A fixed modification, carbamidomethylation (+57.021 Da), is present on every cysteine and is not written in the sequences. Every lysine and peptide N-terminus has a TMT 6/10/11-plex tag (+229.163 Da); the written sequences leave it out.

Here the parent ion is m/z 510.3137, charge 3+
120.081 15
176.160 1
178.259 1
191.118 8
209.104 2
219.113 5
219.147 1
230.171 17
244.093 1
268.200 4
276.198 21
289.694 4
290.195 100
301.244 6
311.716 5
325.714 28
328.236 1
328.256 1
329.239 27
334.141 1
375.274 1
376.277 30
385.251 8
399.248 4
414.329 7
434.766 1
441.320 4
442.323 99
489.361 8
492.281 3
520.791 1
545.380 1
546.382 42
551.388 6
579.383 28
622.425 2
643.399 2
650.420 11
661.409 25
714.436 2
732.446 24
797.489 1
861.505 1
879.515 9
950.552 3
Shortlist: {"VIHAFADGLK": "99%"}
PTMs: only the fixed ones; Monoisotopic mass: 1527.9179 Da; Precursor error: +0.9 ppm; Share of listed intensity explained: 91%; Cleavages seen: 9 of 9; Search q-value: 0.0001
Peak labels: 120.08 is F immonium; 191.12 is AF-CO internal; 209.10 is HA internal; 219.11 is AF internal; 230.17 is cleaved tag; 244.09 is ADG internal; 290.20 is b3^2; 301.24 is a1; 325.71 is b4^2; 329.24 is b1; 334.14 is FAD internal; 376.28 is y1; 399.25 is b5^2; 414.33 is a2; 434.77 is b6^2; 442.32 is b2; 489.36 is y2; 492.28 is b7^2; 520.79 is b8^2; 546.38 is y3; 551.39 is a3; 579.38 is b3; 622.43 is a4; 643.40 is y4-H2O; 650.42 is b4; 661.41 is y4; 714.44 is y5-H2O; 732.45 is y5; 797.49 is b5; 861.51 is y6-H2O; 879.52 is y6; 950.55 is y7

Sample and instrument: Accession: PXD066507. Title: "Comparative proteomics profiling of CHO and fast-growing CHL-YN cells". The sample under study is from Cricetulus griseus. The proteins had been digested by trypsin. Fragment spectra were generated by HCD and measured on Orbitrap Fusion Lumos.